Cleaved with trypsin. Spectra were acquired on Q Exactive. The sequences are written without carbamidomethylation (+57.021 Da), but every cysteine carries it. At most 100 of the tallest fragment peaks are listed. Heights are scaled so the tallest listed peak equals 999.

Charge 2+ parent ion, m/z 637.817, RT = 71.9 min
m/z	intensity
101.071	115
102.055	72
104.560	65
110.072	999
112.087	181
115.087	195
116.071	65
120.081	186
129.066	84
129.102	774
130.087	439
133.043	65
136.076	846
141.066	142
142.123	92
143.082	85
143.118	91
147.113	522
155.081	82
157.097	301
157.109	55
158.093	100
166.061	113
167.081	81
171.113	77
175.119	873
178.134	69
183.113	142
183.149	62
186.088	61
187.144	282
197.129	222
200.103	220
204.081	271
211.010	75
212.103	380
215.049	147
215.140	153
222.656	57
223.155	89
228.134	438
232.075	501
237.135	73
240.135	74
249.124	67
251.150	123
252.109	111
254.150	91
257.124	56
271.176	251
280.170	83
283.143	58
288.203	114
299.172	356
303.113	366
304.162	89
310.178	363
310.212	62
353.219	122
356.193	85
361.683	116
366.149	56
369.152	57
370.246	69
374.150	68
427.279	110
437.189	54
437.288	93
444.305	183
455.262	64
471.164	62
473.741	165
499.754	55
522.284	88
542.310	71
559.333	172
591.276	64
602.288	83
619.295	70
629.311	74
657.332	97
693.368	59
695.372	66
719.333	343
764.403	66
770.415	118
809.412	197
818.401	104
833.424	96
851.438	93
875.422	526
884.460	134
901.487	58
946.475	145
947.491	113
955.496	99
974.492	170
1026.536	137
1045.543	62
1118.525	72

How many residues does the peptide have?
Length: 11 residues.

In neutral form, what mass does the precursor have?
The value is 1273.619 Da, the product of (m/z − 1.00728) and 2.

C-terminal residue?
R, that is, arginine.

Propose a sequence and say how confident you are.
ACAANLDDLRR
P(correct): 98%

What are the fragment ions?
112.09,immonium R-NH3
133.04,immonium C(cam)
157.11,y(1)-H2O
158.09,y(1)-NH3
175.12,y(1)
204.08,a(2)
232.08,b(2)
257.12,internal AAN
303.11,b(3)
374.15,b(4)
427.28,y(3)-NH3
444.31,y(3)
471.16,b(5)-NH3
522.28,y(9)^2+
542.31,y(4)-NH3
559.33,y(4)
629.31,p-NH3^2+
657.33,y(5)-NH3
770.42,y(6)-NH3
884.46,y(7)-NH3
901.49,y(7)
955.50,y(8)-NH3
1026.54,y(9)-NH3
Probable co-eluting peptide: VGAAVGVGAGTEER, 2+, precursor 636.83. Ions: b(2) 157.10, b(3) 228.13, b(4) 299.17, y(2) 304.16, b(6) 455.26, y(5) 591.28, y(7) 719.33, y(8) 818.40, y(9) 875.42, y(10) 974.49